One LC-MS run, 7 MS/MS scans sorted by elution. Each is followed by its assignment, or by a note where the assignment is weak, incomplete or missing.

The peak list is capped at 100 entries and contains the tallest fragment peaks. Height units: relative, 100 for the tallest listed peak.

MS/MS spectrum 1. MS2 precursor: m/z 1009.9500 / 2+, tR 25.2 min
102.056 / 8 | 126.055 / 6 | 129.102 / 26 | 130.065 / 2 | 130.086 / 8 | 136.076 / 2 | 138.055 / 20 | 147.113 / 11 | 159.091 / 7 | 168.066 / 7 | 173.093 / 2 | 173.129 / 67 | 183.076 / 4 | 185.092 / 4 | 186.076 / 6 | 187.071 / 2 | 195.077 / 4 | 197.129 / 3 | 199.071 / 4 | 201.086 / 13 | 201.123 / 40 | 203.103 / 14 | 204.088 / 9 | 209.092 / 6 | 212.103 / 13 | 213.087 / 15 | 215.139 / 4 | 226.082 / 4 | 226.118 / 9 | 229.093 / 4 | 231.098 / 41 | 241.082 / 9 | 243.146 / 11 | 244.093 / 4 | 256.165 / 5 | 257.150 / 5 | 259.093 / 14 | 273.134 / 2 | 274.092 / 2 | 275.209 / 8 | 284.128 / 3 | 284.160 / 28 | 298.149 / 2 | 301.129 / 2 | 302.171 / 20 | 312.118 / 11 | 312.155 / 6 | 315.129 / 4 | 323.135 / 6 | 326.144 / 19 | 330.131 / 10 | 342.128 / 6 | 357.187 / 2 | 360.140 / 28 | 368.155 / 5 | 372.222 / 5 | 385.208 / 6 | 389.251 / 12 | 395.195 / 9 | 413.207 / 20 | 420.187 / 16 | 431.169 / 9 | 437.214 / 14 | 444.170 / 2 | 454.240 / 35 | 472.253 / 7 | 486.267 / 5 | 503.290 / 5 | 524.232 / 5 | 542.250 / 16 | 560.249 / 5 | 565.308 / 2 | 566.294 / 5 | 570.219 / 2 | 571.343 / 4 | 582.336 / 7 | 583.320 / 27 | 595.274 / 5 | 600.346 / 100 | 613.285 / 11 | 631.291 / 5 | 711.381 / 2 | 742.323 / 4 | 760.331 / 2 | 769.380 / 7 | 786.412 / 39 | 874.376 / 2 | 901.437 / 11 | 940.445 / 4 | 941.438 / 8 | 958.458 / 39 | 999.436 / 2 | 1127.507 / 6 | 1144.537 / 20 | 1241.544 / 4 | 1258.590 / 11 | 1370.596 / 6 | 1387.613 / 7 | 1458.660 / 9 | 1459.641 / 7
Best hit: SLTEEAENWGDGEPNNKK via the M+1 peak
Estimated probability: 85%
Order not shown by the fragments: S1-L2, G12-E13
Annotated peaks: imm(E) at 102.056; y1-H2O+ at 129.102; y1-NH3+ at 130.086; y1+ at 147.113; imm(W) at 159.091; int EA-CO at 173.093; a2+ at 173.129; int EA-H2O at 183.076; int GE at 187.071; int LT-H2O at 197.129; int EA at 201.086; b2+ at 201.123; int TE-CO at 203.103; int PN at 212.103; int TE-H2O at 213.087; int LT at 215.139; int EN-H2O at 226.082; int NN at 229.093; int TE at 231.098; int EE-H2O at 241.082; int NK at 243.146; int EN at 244.093; int EE at 259.093; int NW-CO at 273.134; y2+ at 275.209; b3-H2O+ at 284.160; int NW at 301.129; b3+ at 302.171; int EEA-H2O at 312.118; int AEN at 315.129; int PNN at 326.144; int EEA at 330.131; int TEE-H2O at 342.128; int NNK at 357.187; int TEE at 360.140; y3-NH3+ at 372.222; y3+ at 389.251; b4-H2O+ at 413.207; int EAEN at 444.170; int PNNK at 454.240; y4-NH3+ at 486.267; y4+ at 503.290; b5-H2O+ at 542.250; b5+ at 560.249; y5-NH3+ at 583.320; y5+ at 600.346; b6-H2O+ at 613.285; b6+ at 631.291; y6-H2O+ at 711.381; b7-H2O+ at 742.323; b7+ at 760.331; y7-NH3+ at 769.380; y7+ at 786.412; b8+ at 874.376; y8+ at 901.437; y9-H2O+ at 940.445; y9-NH3+ at 941.438; y9+ at 958.458; y10-NH3+ at 1127.507; y10+ at 1144.537; y11-NH3+ at 1241.544; y11+ at 1258.590; y12-NH3+ at 1370.596; y12+ at 1387.613; y13+ at 1458.660

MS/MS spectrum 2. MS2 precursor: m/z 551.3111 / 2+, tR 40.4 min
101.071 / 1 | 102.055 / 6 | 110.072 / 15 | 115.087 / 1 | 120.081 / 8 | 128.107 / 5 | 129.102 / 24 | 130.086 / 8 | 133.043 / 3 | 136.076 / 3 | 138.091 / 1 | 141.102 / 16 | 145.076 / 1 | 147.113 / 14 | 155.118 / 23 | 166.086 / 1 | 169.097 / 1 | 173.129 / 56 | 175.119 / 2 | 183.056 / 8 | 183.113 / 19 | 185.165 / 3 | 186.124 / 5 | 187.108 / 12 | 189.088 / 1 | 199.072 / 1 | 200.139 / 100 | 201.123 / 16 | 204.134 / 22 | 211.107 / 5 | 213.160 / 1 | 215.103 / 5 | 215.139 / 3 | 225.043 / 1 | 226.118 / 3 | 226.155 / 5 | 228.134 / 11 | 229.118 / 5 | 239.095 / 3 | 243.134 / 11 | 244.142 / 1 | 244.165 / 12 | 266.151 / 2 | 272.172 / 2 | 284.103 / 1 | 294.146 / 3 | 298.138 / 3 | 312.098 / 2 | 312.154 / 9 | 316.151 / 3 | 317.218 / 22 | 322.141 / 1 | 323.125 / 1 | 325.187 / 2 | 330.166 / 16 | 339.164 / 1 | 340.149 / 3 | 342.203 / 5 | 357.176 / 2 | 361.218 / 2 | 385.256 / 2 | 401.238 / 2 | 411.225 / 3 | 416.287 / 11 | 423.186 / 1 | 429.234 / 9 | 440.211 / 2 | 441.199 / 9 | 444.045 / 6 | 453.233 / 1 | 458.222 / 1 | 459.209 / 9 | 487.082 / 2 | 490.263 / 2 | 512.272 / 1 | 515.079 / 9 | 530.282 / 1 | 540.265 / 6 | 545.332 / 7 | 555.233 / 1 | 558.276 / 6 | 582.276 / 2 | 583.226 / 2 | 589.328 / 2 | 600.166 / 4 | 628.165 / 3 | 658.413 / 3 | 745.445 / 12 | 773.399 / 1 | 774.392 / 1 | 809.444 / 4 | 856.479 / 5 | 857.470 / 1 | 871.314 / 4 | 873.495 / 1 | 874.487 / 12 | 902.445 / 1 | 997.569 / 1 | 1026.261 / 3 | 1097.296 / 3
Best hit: NIQ(+0.98)SLEVIGK
Estimated probability: 98%
Error: -0.1 ppm | Order not shown by the fragments: N1-I2
Annotated peaks: imm(E) at 102.055; y1-H2O+ at 129.102; y1-NH3+ at 130.086; y1+ at 147.113; y2-H2O+ at 186.124; y2-NH3+ at 187.108; a2+ at 200.139; y2+ at 204.134; b2-NH3+ at 211.107; b2+ at 228.134; int IQ(+0.98)S-H2O at 312.154; y3+ at 317.218; int IQ(+0.98)S at 330.166; b3-H2O+ at 339.164; b3-NH3+ at 340.149; int LEV at 342.203; b3+ at 357.176; y4+ at 416.287; y8-NH3++ at 429.234; int Q(+0.98)SLE at 459.209; b5-NH3+ at 540.265; y5+ at 545.332; y6+ at 658.413; y7+ at 745.445; y8-H2O+ at 856.479; y8+ at 874.487

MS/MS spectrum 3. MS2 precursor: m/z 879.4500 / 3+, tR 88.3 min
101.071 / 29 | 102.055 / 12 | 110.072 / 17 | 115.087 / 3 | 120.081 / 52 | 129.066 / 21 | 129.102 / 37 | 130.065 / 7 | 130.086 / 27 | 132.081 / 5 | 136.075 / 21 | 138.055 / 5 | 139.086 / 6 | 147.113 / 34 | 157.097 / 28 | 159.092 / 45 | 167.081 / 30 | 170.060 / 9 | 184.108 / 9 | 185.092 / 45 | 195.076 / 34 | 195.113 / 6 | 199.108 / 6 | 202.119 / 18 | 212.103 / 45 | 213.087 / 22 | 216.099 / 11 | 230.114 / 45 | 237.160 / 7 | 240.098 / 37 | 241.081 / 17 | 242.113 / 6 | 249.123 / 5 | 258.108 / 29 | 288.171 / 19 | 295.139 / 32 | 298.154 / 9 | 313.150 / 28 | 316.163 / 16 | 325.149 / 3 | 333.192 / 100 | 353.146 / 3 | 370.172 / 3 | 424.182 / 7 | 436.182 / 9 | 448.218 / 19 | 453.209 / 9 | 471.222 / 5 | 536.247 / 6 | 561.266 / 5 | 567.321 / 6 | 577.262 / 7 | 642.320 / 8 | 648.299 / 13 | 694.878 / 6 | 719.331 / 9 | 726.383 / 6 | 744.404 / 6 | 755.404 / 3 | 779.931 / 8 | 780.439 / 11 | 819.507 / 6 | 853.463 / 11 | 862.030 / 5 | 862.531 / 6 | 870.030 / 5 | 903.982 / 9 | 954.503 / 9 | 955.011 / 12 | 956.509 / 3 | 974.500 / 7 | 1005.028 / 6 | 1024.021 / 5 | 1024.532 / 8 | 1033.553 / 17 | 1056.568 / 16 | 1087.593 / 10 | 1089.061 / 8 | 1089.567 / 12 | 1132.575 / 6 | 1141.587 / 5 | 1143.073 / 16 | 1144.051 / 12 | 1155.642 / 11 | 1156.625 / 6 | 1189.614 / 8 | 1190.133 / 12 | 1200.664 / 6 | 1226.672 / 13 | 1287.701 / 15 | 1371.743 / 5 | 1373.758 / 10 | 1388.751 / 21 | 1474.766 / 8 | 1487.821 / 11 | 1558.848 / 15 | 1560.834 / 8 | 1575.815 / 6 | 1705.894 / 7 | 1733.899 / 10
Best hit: QEPSQGTTTFAVTSILRVAAEDWK via the M+1 peak
Estimated probability: 90%
Order not shown by the fragments: Q1-E2, P3-Q5, R17-V18
Annotated peaks: a1+ at 101.071; imm(E) at 102.055; imm(F) at 120.081; y1-H2O+ at 129.102; y1-NH3+ at 130.086; y1+ at 147.113; int PS-CO at 157.097; imm(W) at 159.092; int PS-H2O at 167.081; int PS at 185.092; y3-NH3++ at 216.099; a2+ at 230.114; b2-H2O+ at 240.098; b2-NH3+ at 241.081; int TF at 249.123; b2+ at 258.108; int PSQ-H2O at 295.139; int PSQ at 313.150; y2-NH3+ at 316.163; y2+ at 333.192; int PSQG at 370.172; b4-H2O+ at 424.182; y3+ at 448.218; int PSQGT at 471.222; y4+ at 577.262; y5+ at 648.299; y12++ at 694.878; y6+ at 719.331; y13++ at 744.404; y14++ at 779.931; y14++ 13C at 780.439; y15++ at 853.463; y16++ at 903.982; y17++ at 954.503; y17++ 13C at 955.011; y8-H2O+ at 956.509; y8+ at 974.500; y18++ at 1005.028; y19-H2O++ at 1024.532; y19++ at 1033.553; y9+ at 1087.593; y20-NH3++ at 1089.061; y20-NH3++ 13C at 1089.567; y21-NH3++ at 1132.575; b22-H2O++ at 1143.073; y22++ at 1189.614; y10+ at 1200.664; y11+ at 1287.701; y12-NH3+ at 1371.743; y12+ at 1388.751; y13+ at 1487.821; y14+ at 1558.848; y15+ at 1705.894

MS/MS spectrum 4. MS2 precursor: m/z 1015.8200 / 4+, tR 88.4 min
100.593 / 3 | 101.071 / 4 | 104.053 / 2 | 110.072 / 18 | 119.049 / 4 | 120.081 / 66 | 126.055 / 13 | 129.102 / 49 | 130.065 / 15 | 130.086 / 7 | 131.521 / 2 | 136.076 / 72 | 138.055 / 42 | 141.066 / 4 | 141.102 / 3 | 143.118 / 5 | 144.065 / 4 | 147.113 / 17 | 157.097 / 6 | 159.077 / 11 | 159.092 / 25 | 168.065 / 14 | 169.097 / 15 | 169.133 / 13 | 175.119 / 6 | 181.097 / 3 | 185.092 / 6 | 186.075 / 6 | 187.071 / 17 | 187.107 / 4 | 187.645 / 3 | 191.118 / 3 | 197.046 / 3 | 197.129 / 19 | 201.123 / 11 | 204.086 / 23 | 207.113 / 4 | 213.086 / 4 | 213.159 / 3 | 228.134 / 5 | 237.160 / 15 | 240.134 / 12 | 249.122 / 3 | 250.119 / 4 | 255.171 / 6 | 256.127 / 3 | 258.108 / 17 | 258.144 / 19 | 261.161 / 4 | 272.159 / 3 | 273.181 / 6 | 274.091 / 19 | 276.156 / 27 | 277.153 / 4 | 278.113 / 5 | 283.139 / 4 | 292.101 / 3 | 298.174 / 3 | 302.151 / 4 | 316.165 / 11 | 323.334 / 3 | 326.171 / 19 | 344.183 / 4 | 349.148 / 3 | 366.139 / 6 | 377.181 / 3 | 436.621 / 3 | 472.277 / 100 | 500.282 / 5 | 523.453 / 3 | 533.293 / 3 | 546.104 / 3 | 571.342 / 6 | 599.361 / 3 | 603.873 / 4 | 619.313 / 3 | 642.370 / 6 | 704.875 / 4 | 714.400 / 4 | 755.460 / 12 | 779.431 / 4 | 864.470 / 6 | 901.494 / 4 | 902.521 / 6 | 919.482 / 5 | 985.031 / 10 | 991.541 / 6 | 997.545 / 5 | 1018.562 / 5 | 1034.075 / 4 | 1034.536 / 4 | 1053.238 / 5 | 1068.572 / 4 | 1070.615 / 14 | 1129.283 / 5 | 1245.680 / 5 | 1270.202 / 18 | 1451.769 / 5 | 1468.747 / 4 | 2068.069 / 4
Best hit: GEAFTLKATVLNYLPKC(+57.02)IRVSVQLEASPAFLAVPVEK via the M+1 peak
Estimated probability: 75%
Alternative assignments: GEAFTLKATVLNYLPKC(+57.02)IRVSVQ(+0.98)LEASPAFLAVPVEK (confidence 15%)
Annotated peaks for the leading candidate: imm(Q) at 101.071; imm(F) at 120.081; y1-H2O+ at 129.102; y1-NH3+ at 130.086; imm(Y) at 136.076; int PA-CO at 141.102; y1+ at 147.113; int SP-CO at 157.097; a2+ at 159.077; int PA at 169.097; int VP-CO at 169.133; int SP at 185.092; b2+ at 187.071; int VS at 187.107; int VP at 197.129; int TV at 201.123; int VL at 213.159; int LN at 228.134; int FT at 249.122; int NY-CO at 250.119; int ASP at 256.127; b3+ at 258.108; y2-H2O+ at 258.144; int FL at 261.161; int ATV at 272.159; y2+ at 276.156; int YL at 277.153; int NY at 278.113; int PAF at 316.165; int PVE at 326.171; y4+ at 472.277; int PAFLA at 500.282; y5+ at 571.342; b6+ at 619.313; y6+ at 642.370; b13++ at 704.875; y7+ at 755.460; b24+++ at 901.494; y8+ at 902.521; b9+ at 919.482; b10+ at 1018.562; b29+++ at 1053.238; y10+ at 1070.615; b12+ at 1245.680; b26++ at 1451.769

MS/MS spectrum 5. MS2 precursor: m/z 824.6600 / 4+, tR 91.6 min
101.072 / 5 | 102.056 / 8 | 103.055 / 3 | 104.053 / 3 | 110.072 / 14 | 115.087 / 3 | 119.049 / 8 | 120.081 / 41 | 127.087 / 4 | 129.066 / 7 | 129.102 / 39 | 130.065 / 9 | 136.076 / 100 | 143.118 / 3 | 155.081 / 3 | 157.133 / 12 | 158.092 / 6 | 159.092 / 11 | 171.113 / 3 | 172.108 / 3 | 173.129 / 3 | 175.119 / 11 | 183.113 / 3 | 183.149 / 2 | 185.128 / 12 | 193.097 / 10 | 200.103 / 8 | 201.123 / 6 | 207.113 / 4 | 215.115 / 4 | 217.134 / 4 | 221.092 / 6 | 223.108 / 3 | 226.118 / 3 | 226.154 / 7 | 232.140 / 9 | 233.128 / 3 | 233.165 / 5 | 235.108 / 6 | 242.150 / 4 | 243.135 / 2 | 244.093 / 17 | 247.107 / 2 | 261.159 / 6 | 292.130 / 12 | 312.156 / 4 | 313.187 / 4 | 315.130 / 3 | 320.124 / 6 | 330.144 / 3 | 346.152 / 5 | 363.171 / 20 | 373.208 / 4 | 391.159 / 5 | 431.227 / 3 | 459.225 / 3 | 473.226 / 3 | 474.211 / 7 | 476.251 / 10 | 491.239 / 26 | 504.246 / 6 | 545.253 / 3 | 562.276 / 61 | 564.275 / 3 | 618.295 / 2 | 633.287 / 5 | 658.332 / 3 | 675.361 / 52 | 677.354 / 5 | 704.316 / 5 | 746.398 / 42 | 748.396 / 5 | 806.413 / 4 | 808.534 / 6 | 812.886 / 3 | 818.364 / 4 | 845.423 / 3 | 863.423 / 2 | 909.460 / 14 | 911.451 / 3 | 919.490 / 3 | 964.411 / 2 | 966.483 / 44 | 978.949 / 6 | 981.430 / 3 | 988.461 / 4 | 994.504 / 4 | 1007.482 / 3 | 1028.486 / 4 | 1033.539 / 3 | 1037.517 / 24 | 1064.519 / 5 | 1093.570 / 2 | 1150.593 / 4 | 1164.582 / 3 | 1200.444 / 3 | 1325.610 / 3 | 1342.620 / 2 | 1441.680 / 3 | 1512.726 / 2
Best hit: AGDFLEANYMNLQRSYTVAIAGYALAQMGR via the M+1 peak
Estimated probability: 90%
Order not shown by the fragments: A1-G2, A7-N8, M10-A19, Q27-M28
Annotated peaks: a2+ at 101.072; imm(E) at 102.056; imm(M) at 104.053; imm(F) at 120.081; b2+ at 129.066; imm(Y) at 136.076; int VA-CO at 143.118; int AI-CO at 157.133; y1-NH3+ at 158.092; int VA at 171.113; int AQ-CO at 172.108; int TV-CO at 173.129; y1+ at 175.119; int TV-H2O at 183.113; int AI at 185.128; int GY-CO at 193.097; int AQ at 200.103; int TV at 201.123; int YA-CO at 207.113; y2-NH3+ at 215.115; int GY at 221.092; y2+ at 232.140; int FL-CO at 233.165; int YA at 235.108; int LQ at 242.150; int LE at 243.135; b3+ at 244.093; int FL at 261.159; int AGY at 292.130; int LAQ at 313.187; int EAN at 315.130; int GDF at 320.124; y3-NH3+ at 346.152; b4+ at 391.159; y4-H2O+ at 473.226; y4-NH3+ at 474.211; a5+ at 476.251; y4+ at 491.239; b5+ at 504.246; y5-NH3+ at 545.253; y5+ at 562.276; b6+ at 633.287; y6-NH3+ at 658.332; y6+ at 675.361; y7+ at 746.398; b8+ at 818.364; y8+ at 909.460; b9-NH3+ at 964.411; y9+ at 966.483; b17-H2O++ at 978.949; b9+ at 981.430; b18-H2O++ at 1028.486; y10+ at 1037.517; y11+ at 1150.593

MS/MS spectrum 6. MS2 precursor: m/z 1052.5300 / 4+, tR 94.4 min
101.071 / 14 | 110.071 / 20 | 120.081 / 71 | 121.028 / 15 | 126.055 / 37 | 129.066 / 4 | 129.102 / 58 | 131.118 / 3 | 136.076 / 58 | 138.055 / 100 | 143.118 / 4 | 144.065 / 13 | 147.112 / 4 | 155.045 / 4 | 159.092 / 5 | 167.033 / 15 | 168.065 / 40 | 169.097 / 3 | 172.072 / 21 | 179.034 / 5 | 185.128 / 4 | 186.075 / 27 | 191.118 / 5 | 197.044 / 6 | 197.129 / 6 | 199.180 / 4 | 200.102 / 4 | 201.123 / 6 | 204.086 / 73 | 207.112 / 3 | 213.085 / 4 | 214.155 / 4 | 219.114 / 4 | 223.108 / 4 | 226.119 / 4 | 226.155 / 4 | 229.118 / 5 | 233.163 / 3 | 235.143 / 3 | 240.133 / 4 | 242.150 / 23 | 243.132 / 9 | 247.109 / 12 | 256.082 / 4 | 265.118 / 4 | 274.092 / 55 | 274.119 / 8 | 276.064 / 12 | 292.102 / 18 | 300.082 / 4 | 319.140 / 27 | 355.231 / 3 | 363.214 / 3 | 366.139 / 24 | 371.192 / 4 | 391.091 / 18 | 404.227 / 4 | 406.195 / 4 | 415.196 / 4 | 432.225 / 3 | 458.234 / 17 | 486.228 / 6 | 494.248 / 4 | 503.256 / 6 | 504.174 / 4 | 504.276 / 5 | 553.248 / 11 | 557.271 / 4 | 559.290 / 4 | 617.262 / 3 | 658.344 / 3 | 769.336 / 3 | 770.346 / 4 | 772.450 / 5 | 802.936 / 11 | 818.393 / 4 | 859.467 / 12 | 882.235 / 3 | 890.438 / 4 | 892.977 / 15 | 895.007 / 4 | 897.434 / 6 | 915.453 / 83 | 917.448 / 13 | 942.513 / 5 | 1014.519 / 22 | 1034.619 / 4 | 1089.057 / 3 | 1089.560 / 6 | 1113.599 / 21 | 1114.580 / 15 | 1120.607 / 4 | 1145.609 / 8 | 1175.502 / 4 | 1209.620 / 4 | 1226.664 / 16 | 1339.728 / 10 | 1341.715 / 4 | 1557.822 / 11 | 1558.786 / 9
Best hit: GNFLAANDQELDC(+57.02)DILQLEYVGGISMLIVVPHKMSGMK via the M+1 peak
Estimated probability: 80%
Annotated peaks: imm(Q) at 101.071; imm(H) at 110.071; imm(F) at 120.081; y1-H2O+ at 129.102; imm(Y) at 136.076; y1+ at 147.112; b2-NH3+ at 155.045; b2+ at 172.072; b3+ at 319.140; int ILQ at 355.231; int PHK at 363.214; int QEL at 371.192; int DC(+57.02)D at 391.091; a4+ at 404.227; int LEY at 406.195; b4-NH3+ at 415.196; b4+ at 432.225; y8++ at 458.234; b5-NH3+ at 486.228; b5+ at 503.256; int LDC(+57.02)D at 504.174; y5+ at 553.248; b6-NH3+ at 557.271; y7+ at 818.393; y17++ at 892.977; y8-H2O+ at 897.434; y8+ at 915.453; y18++ at 942.513; y9+ at 1014.519; y10+ at 1113.599; y11+ at 1226.664; y14+ at 1557.822

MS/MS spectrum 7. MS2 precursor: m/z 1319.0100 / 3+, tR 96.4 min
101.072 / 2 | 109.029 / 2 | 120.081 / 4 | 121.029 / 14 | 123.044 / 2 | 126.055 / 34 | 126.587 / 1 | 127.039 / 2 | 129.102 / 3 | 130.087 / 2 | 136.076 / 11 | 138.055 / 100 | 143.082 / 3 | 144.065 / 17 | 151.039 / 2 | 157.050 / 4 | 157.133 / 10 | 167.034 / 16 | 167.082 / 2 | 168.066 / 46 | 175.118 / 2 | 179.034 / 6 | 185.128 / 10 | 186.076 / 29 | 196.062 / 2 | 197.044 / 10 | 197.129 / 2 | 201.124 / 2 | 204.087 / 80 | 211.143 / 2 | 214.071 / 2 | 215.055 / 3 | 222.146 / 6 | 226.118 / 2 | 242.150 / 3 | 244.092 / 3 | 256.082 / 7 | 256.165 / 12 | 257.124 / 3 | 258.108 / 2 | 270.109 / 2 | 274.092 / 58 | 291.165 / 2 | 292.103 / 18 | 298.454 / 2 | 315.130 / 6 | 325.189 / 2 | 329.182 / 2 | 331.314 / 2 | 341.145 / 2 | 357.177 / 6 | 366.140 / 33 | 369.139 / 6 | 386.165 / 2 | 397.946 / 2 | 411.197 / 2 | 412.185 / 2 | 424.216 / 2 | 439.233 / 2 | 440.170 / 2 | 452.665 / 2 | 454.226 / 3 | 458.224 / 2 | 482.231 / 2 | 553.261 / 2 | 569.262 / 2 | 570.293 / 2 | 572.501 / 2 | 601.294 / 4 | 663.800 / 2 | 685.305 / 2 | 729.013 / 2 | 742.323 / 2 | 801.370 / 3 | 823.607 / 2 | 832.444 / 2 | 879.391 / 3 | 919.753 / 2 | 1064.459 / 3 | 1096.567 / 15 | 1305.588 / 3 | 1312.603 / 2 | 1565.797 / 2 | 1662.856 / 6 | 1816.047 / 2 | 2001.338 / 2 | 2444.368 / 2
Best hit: AIAANEADAVTLDAGLVYDAYLAPNNLKPVVAEFYGSK via the M+1 peak
Estimated probability: 55%
Annotated peaks: imm(F) at 120.081; y1-H2O+ at 129.102; y1-NH3+ at 130.087; imm(Y) at 136.076; a2+ at 157.133; b2+ at 185.128; b3+ at 256.165; y3+ at 291.165; b5-NH3+ at 424.216; y4+ at 454.226; b6-NH3+ at 553.261; b6+ at 570.293; y5+ at 601.294; y7+ at 801.370; y10+ at 1096.567; y15+ at 1662.856

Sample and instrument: The material is from Homo sapiens. Primary blood mononuclear cells from several donors were inflammatory stimulated, and the secreted proteins in the supernatant were analysed. Supernatant of stimulated PBMCs, analysed by LC-MS/MS on a Q Exactive; technical injections a and b per donor. The sample was digested using trypsin. Fragmented using HCD.